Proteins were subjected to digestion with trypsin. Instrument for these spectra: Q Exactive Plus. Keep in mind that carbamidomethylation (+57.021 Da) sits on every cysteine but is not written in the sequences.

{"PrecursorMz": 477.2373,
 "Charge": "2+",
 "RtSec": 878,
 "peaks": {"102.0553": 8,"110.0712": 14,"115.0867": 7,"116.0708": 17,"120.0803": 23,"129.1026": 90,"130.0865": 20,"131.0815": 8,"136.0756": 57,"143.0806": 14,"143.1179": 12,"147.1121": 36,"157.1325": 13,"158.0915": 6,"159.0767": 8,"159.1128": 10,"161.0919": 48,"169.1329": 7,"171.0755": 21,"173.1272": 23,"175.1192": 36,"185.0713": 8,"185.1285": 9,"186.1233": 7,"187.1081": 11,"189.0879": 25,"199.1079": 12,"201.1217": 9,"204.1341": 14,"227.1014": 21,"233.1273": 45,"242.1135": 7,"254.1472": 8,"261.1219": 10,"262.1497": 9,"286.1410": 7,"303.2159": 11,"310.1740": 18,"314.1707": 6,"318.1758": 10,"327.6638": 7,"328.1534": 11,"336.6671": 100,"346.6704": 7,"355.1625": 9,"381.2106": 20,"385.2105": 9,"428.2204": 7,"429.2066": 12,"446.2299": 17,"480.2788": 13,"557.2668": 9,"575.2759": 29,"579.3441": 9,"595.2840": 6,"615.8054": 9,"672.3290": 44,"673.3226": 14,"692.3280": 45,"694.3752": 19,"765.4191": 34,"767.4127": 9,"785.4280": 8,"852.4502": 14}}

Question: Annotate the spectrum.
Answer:
- immonium E, 102.0553
- y1-H2O, 129.1026
- y1-NH3, 130.0865
- y1, 147.1121
- y2-H2O, 186.1233
- y2-NH3, 187.1081
- y2, 204.1341
- a3, 254.1472
- y3, 318.1758
- y6-H2O^2, 327.6638
- y6-NH3^2, 328.1534
- y6^2, 336.6671
- int(PEQ), 355.1625
- y4-H2O, 428.2204
- y4-NH3, 429.2066
- y4, 446.2299
- y5-H2O, 557.2668
- y5, 575.2759
- y6, 672.3290

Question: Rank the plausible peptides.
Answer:
1) (pyro)-QGLPEQNGK - 0.99